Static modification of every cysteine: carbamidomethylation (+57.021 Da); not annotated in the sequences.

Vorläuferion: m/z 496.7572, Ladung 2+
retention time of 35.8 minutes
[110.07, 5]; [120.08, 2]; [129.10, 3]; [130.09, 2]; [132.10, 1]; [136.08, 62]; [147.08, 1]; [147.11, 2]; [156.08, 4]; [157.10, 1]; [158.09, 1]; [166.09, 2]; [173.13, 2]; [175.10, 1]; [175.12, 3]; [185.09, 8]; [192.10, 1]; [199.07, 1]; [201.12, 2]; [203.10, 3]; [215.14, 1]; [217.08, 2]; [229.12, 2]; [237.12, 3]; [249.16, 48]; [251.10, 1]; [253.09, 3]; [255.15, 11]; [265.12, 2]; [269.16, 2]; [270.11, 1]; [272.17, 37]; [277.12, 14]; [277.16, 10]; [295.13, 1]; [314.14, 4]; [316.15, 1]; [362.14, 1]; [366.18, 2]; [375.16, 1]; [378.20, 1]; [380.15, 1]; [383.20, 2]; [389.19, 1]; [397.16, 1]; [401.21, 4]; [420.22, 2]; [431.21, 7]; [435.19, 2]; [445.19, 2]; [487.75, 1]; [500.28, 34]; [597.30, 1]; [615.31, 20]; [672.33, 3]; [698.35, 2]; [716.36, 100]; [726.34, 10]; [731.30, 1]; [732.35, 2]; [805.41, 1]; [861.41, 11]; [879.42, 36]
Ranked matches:
- IYTDVEPR	almost certain
Chemical formula: C44H69N11O15
Species: Danio rerio
Precursor neutral mass: 991.500 Da
Termini: one end was not made by the enzyme
Stretches of unproven order: none
Identified fragments: 136.08 [imm Y]; 158.09 [y1-NH3]; 175.12 [y1]; 199.07 [internal TD-H2O]; 201.12 [internal VE-CO]; 217.08 [internal TD]; 229.12 [internal VE]; 237.12 [internal YT-CO]; 249.16 [a2]; 255.15 [y2-NH3]; 265.12 [internal YT]; 272.17 [y2]; 277.16 [b2]; 316.15 [internal TDV]; 362.14 [internal YTD-H2O]; 378.20 [b3]; 380.15 [internal YTD]; 401.21 [y3]; 431.21 [y7-H2O^2+]; 445.19 [internal TDVE]; 487.75 [p-H2O^2+]; 500.28 [y4]; 597.30 [y5-H2O]; 615.31 [y5]; 698.35 [y6-H2O]; 716.36 [y6]; 861.41 [y7-H2O]; 879.42 [y7]

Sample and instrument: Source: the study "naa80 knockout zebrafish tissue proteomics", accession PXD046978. The sample was sourced from Danio rerio. Sample details: material: gut; genotype: wild type. Peptides were produced with trypsin as the protease. Mass spectrometer: Orbitrap Exploris 480. Fragmentation method: HCD.